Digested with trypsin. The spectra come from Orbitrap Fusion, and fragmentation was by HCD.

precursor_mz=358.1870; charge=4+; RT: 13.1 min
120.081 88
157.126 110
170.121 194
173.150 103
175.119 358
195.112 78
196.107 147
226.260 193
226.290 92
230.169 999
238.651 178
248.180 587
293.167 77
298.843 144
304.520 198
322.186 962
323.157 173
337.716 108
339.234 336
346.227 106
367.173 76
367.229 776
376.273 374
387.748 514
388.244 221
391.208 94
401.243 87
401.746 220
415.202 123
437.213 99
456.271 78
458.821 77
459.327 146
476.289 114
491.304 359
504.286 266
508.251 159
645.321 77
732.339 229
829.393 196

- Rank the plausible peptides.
  [+229.1629]-HHPPSHADFR (confidence 0.99)

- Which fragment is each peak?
  immonium F at 120.08; y1 at 175.12; internal PP at 195.11; whole tag at 230.17; y2 at 322.19; y5++ at 323.16; a1 at 339.23; b1 at 367.23; y7++ at 415.20; y3 at 437.21; a2 at 476.29; b2 at 504.29; y4 at 508.25; y6 at 732.34; y7 at 829.39

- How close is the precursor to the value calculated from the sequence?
  Theoretical m/z = 358.1876, thus error = -1.7 ppm.